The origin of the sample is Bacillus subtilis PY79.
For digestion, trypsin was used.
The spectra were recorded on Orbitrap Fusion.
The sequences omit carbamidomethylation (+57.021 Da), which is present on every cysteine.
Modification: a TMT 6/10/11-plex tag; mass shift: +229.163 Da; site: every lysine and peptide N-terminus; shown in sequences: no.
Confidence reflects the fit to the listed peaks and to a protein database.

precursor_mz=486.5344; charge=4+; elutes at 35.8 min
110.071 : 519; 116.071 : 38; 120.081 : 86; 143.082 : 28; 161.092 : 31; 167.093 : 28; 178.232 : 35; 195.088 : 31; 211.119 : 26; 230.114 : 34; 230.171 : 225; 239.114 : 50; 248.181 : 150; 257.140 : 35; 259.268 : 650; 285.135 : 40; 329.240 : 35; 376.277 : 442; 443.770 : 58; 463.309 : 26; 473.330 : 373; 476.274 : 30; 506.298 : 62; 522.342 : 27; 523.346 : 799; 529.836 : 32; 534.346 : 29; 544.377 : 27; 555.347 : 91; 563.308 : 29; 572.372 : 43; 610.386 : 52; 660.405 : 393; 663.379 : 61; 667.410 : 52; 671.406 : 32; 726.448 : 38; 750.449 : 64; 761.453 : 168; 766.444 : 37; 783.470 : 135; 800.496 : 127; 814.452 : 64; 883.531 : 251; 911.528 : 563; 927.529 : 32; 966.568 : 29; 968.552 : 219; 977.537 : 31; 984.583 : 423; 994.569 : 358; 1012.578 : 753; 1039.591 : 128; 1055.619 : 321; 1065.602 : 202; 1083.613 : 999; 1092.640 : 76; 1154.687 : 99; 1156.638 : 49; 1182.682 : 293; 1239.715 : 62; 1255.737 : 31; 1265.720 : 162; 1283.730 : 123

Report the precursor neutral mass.
Using (m/z − 1.00728) × 4, the mass is 1942.108 Da.

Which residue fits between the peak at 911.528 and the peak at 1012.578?
The spacing of 101.050 matches threonine (T), whose residue mass is 101.048.

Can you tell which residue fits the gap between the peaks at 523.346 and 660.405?
The gap equals 137.059 and corresponds to histidine (H), which has a residue mass of 137.059.

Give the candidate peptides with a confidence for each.
RVSPGGQTAVTHFK
Assignment confidence: high, 99%

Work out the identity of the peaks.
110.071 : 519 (immonium H); 116.071 : 38 (?); 120.081 : 86 (immonium F); 143.082 : 28 (?); 161.092 : 31 (?); 167.093 : 28 (?); 178.232 : 35 (?); 195.088 : 31 (?); 211.119 : 26 (int. TH-CO); 230.114 : 34 (int. QT); 230.171 : 225 (cleaved tag); 239.114 : 50 (int. TH); 248.181 : 150 (?); 257.140 : 35 (int. HF-CO); 259.268 : 650 (?); 285.135 : 40 (int. HF); 329.240 : 35 (?); 376.277 : 442 (y1); 443.770 : 58 (?); 463.309 : 26 (?); 473.330 : 373 (?); 476.274 : 30 (?); 506.298 : 62 (?); 522.342 : 27 (?); 523.346 : 799 (y2); 529.836 : 32 (?); 534.346 : 29 (?); 544.377 : 27 (a3); 555.347 : 91 (b3-NH3); 563.308 : 29 (?); 572.372 : 43 (b3); 610.386 : 52 (?); 660.405 : 393 (y3); 663.379 : 61 (?); 667.410 : 52 (?); 671.406 : 32 (?); 726.448 : 38 (b5); 750.449 : 64 (?); 761.453 : 168 (y4); 766.444 : 37 (b6-NH3); 783.470 : 135 (b6); 800.496 : 127 (?); 814.452 : 64 (?); 883.531 : 251 (a7); 911.528 : 563 (b7); 927.529 : 32 (?); 966.568 : 29 (?); 968.552 : 219 (?); 977.537 : 31 (?); 984.583 : 423 (a8); 994.569 : 358 (b8-H2O); 1012.578 : 753 (b8); 1039.591 : 128 (?); 1055.619 : 321 (a9); 1065.602 : 202 (b9-H2O); 1083.613 : 999 (b9); 1092.640 : 76 (?); 1154.687 : 99 (a10); 1156.638 : 49 (?); 1182.682 : 293 (b10); 1239.715 : 62 (?); 1255.737 : 31 (a11); 1265.720 : 162 (b11-H2O); 1283.730 : 123 (b11)